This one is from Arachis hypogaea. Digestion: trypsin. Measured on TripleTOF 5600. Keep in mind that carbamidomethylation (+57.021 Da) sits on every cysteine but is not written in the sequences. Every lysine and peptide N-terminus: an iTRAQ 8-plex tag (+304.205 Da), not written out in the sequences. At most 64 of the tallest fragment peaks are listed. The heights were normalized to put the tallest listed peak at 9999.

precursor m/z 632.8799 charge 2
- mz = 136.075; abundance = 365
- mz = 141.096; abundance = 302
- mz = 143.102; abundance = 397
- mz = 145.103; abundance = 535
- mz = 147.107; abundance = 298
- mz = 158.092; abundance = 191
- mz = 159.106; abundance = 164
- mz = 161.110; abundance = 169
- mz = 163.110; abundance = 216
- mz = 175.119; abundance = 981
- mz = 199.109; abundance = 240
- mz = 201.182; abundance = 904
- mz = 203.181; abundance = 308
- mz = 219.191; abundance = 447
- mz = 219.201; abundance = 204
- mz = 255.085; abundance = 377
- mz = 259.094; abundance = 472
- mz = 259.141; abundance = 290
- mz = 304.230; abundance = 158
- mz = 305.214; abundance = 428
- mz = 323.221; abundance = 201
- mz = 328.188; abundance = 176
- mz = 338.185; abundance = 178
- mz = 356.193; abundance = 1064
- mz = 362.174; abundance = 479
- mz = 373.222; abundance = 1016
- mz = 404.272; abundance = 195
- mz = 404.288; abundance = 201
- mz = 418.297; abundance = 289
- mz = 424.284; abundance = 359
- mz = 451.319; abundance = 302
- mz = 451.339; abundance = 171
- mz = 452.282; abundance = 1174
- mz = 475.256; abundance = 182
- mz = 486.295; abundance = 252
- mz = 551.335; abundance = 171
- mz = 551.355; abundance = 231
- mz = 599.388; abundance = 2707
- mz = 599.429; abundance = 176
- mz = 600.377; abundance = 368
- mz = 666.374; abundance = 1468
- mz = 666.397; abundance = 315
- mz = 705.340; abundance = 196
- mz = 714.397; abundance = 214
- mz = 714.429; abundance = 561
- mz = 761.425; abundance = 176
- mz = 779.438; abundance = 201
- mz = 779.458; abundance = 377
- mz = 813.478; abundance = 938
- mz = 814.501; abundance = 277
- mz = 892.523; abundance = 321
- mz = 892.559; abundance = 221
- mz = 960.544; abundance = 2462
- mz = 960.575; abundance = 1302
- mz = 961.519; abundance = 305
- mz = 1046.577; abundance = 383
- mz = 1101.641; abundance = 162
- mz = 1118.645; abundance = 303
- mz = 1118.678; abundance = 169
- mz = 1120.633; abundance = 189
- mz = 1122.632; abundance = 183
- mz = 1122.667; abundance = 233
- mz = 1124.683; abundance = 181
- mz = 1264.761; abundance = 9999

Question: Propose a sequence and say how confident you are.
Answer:
#1 FVDLLPTR (prob. 99%)

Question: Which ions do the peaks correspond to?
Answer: 158.09 (y1-NH3), 175.12 (y1), 259.14 (y2-NH3), 305.21 (whole tag), 328.19 (int VDL), 356.19 (y3-NH3), 373.22 (y3), 424.28 (a1), 452.28 (b1), 486.30 (y4), 551.36 (b2), 599.39 (y5), 666.37 (b3), 714.43 (y6), 779.46 (b4), 813.48 (y7), 892.56 (b5), 1264.76 (prec)

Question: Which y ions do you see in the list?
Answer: y1, y3, y4, y5, y6 and y7.